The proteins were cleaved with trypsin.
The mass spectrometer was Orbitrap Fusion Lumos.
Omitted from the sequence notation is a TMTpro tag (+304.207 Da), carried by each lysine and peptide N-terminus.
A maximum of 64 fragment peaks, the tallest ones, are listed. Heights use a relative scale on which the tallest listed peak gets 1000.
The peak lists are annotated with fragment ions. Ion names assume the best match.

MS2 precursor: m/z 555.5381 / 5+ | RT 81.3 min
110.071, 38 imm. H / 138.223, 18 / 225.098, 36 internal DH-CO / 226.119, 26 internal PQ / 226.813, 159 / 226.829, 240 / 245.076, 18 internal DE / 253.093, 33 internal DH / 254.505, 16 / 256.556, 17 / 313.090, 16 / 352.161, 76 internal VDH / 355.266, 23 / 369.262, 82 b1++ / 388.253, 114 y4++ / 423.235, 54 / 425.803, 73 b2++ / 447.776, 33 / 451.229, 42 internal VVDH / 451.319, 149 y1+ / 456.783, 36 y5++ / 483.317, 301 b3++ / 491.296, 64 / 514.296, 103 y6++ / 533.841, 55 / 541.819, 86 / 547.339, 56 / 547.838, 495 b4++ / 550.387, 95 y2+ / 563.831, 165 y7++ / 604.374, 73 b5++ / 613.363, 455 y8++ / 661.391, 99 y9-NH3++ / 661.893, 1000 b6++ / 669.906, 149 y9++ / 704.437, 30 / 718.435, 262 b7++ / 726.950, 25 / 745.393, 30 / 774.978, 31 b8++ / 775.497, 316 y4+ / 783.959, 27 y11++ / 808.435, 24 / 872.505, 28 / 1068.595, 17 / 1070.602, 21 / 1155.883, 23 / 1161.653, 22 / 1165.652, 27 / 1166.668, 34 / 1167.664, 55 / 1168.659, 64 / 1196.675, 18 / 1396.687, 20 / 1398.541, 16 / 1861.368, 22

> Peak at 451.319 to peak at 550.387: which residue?
Observed difference: 99.068. Matching residue: valine (V). Residue mass: 99.068.

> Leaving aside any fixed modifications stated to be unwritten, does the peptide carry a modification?
No reportable modification.

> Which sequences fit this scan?
KLDELDLIVVDHPQVK (very high)

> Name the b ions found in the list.
b1, b2, b3, b4, b5, b6, b7 and b8.

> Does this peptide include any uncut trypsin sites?
Cleavage did not occur after K1; the total is 1.